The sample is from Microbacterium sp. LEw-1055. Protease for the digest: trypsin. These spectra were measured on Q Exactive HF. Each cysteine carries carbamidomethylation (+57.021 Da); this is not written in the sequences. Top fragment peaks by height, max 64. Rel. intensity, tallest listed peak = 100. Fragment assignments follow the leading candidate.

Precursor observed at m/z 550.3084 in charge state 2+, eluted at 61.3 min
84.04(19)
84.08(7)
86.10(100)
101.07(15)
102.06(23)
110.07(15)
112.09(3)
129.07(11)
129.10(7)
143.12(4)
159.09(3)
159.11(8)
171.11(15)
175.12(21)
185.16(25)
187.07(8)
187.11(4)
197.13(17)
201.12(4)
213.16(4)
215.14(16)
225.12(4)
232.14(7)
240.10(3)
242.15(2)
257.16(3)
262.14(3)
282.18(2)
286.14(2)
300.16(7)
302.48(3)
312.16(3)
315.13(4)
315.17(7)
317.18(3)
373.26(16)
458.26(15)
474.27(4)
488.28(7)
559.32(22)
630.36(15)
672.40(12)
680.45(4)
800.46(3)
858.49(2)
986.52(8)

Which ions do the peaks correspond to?
ion	m/z
y1+	175.12
y3+	373.26
y4+	488.28
y5+	559.32
y6+	672.40
y7+	800.46
y9+	986.52
b2+	171.11
b3+	300.16
y2-NH3+	257.16
a2+	143.12
internal GE	187.07
internal QL	242.15
internal ADV	286.14
internal GEQ	315.13
imm(E-H2O)	84.04
imm(L/I)	86.10
imm(Q)	101.07
imm(E)	102.06
imm(R-NH3)	112.09

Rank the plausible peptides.
1) LGEQLADVVR (0.99)

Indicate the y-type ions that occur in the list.
y1, y3, y4, y5, y6, y7 and y9.